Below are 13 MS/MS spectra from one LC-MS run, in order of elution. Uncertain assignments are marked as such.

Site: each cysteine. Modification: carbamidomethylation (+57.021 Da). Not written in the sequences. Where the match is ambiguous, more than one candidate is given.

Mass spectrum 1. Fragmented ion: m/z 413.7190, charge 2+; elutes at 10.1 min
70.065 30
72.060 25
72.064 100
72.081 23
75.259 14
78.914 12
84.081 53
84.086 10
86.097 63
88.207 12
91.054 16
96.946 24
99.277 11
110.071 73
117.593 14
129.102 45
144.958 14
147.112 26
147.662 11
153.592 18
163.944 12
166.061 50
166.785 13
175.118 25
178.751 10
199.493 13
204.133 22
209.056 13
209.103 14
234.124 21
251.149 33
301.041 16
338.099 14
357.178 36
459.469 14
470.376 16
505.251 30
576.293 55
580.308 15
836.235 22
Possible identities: no reliable match

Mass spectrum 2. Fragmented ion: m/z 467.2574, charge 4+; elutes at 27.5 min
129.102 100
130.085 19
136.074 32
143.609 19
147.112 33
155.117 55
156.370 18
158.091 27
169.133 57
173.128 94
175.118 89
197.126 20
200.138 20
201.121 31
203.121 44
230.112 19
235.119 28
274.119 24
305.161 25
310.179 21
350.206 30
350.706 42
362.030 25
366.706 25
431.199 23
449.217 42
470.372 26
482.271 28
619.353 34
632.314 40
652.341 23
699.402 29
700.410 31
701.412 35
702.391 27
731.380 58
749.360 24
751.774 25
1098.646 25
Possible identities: none found

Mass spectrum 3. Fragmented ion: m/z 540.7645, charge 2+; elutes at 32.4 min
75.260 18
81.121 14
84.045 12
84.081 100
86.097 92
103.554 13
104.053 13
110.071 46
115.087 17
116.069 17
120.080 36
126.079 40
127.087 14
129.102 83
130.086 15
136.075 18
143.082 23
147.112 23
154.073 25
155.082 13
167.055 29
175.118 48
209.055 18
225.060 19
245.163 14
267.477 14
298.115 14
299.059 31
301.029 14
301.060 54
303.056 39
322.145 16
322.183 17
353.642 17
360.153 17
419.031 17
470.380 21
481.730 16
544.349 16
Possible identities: no confident match

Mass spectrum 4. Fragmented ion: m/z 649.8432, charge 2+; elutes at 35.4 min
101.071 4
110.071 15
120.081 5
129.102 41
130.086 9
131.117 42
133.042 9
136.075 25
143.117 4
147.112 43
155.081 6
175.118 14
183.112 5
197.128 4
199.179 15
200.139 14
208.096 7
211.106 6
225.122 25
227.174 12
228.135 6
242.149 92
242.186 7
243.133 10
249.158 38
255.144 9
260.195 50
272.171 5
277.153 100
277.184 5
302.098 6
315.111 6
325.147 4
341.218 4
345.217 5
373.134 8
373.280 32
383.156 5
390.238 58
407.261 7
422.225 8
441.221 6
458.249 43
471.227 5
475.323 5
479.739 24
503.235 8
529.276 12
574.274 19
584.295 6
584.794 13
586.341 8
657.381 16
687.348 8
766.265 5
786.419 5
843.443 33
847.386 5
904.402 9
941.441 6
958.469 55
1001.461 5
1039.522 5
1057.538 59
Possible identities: unassigned

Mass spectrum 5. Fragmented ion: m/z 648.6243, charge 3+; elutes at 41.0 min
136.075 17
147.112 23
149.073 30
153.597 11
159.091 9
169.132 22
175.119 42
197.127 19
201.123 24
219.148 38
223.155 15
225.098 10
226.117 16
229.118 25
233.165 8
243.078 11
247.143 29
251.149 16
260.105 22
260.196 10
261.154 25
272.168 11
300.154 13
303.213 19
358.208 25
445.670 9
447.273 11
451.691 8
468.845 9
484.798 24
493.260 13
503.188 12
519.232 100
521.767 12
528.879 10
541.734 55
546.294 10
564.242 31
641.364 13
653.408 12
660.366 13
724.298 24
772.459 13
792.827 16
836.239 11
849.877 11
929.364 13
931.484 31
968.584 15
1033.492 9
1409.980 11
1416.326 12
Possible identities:
1) VFLHSYDYREDPSCR 90%
Theoretical neutral mass: 1942.8632 Da | Residues the ladder does not order: V1-F2, S5-D7, Y8-D11, P12-C14
Fragment ions: Y immonium at 136.075 | y1 at 175.119 | a2 at 219.148 | b2 at 247.143 | y7-NH3 2+ at 451.691 | internal-HSYD at 503.188 | y4 at 519.232 | y8 2+ at 541.734 | internal-DYRE at 564.242 | y11 2+ at 724.298 | y12 2+ at 792.827

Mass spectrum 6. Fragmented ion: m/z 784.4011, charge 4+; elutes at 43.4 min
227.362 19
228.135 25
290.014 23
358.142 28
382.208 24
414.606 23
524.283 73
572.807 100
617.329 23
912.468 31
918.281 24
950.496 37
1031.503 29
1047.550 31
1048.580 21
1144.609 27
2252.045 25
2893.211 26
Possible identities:
1) QRAPAVATEDTKAPASPMPAPPPASTPPPQR 60%
Fragment ions: y10 2+ at 524.283 | y11 2+ at 572.807 | b28 3+ at 912.468 | y9 at 950.496 | y10 at 1047.550 | y11 at 1144.609

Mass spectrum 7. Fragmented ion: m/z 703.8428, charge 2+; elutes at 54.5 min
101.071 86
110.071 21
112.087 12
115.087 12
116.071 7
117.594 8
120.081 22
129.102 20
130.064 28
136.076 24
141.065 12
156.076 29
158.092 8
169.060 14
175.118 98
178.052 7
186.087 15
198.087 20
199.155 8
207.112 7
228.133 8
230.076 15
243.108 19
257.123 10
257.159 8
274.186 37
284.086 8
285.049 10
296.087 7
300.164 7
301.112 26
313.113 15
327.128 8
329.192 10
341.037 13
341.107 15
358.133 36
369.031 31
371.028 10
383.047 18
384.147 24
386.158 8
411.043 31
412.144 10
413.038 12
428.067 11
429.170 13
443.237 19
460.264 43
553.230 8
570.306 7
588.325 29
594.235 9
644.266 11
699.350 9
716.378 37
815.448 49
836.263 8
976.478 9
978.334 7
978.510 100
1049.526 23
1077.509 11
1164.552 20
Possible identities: unknown

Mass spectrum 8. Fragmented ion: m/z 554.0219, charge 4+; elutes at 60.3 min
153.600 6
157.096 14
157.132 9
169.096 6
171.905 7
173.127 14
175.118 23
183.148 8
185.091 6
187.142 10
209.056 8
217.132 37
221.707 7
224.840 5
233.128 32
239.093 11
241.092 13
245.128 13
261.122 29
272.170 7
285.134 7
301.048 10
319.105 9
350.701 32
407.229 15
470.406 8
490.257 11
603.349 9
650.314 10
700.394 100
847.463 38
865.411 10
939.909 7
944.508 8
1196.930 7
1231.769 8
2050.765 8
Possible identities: unassigned

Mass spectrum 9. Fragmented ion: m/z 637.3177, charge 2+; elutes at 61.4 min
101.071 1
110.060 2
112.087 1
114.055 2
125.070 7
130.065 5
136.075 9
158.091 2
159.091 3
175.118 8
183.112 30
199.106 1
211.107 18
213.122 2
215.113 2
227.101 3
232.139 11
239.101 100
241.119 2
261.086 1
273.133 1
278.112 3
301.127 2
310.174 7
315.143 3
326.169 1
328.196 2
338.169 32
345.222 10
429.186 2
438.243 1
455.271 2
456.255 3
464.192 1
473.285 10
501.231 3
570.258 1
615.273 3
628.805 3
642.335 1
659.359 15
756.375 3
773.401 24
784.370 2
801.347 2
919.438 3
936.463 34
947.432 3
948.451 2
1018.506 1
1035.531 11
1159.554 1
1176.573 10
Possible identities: unknown

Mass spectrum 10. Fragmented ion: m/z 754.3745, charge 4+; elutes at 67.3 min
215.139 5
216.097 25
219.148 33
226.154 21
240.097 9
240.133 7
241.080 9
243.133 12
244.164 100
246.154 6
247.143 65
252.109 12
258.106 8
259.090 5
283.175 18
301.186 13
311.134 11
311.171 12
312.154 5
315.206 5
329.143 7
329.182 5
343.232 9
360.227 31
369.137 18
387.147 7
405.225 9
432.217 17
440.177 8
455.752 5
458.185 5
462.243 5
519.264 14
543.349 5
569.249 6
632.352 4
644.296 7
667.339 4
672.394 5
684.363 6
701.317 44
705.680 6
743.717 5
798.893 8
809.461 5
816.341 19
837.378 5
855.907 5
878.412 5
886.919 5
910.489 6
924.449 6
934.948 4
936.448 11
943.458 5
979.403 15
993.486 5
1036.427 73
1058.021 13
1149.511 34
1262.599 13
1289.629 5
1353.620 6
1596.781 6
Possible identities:
1) AGSLEEQAIGPIHNPIEM(+15.99)AETHETVVPK picked at isotope +1 90%
Theoretical neutral mass: 3012.4863 Da | Residues the ladder does not order: A1-S3, E5-I9, G10-I12, P15-E20, T24-V25, P27-K28
Fragment ions: b3 at 216.097 | y2-H2O at 226.154 | y2 at 244.164 | a4 at 301.186 | internal-EQA-H2O at 311.134 | b4-H2O at 311.171 | internal-EQA at 329.143 | b4 at 329.182 | y3 at 343.232 | internal-EEQ-H2O at 369.137 | internal-EEQ at 387.147 | y7 2+ at 405.225 | y8 2+ at 455.752 | internal-EEQA at 458.185 | internal-PIHN at 462.243 | y5 at 543.349 | b6-H2O at 569.249 | y6 at 672.394 | y19 3+ at 705.680 | y14 2+ at 798.893 | y7 at 809.461 | y15 2+ at 855.907 | y8 at 910.489 | y16 2+ at 924.449 | b18-H2O 2+ at 943.458 | y19 2+ at 1058.021 | y14 at 1596.781

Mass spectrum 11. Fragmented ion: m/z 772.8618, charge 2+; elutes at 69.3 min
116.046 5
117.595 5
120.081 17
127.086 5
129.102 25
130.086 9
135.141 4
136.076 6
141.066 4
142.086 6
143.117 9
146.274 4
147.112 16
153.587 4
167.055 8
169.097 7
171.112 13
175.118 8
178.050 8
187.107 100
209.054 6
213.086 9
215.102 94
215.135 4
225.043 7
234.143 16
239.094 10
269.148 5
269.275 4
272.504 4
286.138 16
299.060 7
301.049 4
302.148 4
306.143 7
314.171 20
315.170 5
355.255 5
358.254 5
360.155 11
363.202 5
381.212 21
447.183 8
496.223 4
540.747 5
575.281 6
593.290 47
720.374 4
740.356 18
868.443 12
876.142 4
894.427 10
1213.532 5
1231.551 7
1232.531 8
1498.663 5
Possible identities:
1) KPSWNVM(+15.99)MSSFSK 50%
2) KPSWNVMM(+15.99)SSFSK 30%
Positional isomers that this scan does not fully resolve.
Fragment ions for the leading candidate: F immonium at 120.081 | y1-H2O at 129.102 | y1-NH3 at 130.086 | y1 at 147.112 | y2 at 234.143 | y3-H2O at 363.202 | y3 at 381.212 | y10 at 1232.531

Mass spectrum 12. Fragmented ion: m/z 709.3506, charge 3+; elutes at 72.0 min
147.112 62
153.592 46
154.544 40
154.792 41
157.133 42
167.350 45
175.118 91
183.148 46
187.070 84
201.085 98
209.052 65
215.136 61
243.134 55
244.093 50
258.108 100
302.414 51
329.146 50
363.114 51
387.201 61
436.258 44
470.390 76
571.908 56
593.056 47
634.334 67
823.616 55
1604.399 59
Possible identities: unassigned

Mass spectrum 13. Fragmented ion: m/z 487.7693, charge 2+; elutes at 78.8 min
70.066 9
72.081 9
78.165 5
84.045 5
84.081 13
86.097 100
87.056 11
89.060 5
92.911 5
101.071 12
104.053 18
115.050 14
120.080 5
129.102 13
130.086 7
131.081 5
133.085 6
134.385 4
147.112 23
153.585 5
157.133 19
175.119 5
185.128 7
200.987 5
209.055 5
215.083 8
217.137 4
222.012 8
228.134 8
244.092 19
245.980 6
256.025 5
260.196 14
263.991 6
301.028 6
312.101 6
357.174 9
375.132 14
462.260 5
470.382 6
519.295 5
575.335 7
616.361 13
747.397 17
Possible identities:
1) GLGEVMLGAK 55%
Fragment ions: V immonium at 72.081 | E-H2O immonium at 84.045 | K-NH3 immonium at 84.081 | L/I immonium at 86.097 | M immonium at 104.053 | y1-H2O at 129.102 | y1-NH3 at 130.086 | y1 at 147.112 | b3 at 228.134 | b4 at 357.174 | y5 at 519.295 | y7 at 747.397

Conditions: Species of origin: Nitrospira moscoviensis. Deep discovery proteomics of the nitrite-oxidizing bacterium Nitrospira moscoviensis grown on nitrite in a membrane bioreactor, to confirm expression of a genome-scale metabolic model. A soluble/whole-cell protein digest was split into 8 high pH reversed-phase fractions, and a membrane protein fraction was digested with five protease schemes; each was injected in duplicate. The proteins had been digested by trypsin. These spectra were measured on Q Exactive.